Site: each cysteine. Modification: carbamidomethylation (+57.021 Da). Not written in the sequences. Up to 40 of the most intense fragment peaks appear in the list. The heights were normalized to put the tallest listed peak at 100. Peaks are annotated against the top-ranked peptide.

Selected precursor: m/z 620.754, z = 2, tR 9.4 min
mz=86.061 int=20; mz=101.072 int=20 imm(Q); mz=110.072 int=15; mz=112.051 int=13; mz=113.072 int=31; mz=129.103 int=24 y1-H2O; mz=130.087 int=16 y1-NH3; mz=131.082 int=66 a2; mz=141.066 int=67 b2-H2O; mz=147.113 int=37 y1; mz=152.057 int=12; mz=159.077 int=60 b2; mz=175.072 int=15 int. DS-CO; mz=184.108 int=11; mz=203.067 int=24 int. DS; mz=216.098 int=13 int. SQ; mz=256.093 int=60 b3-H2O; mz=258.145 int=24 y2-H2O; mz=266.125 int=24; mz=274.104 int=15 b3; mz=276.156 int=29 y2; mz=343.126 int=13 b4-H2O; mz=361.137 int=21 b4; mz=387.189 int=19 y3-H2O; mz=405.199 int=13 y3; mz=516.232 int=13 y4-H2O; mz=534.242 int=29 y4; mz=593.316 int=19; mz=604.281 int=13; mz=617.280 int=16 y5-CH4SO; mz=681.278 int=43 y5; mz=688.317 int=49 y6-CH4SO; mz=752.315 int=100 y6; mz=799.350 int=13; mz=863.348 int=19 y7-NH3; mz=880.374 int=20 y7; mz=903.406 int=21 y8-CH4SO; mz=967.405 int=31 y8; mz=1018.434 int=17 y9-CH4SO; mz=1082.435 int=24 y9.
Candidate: GTDSQAM(ox)EEEK
Certainty: 99%
Alternative assignments: n/a
Elemental formula: C47H77N13O24S
Calculated monoisotopic mass: 1239.4925 Da
Matched intensity: 84%
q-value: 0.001
From protein: Peptidyl-prolyl cis-trans isomerase FKBP5 (FKBP5, Q13451)
Position in protein: 442-452
Species: Homo sapiens
Order not fixed by the main ion series: G1-T2

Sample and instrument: This sample is of Homo sapiens origin. Urea denaturation and sonication, DTT reduction, iodoacetamide alkylation, LysC/trypsin overnight digestion, C18 StageTip cleanup; label-free LC-MS/MS on Orbitrap instruments. Sample details: time: 7 h; method: label-free. The enzyme used for digestion was trypsin. Fragmentation = HCD.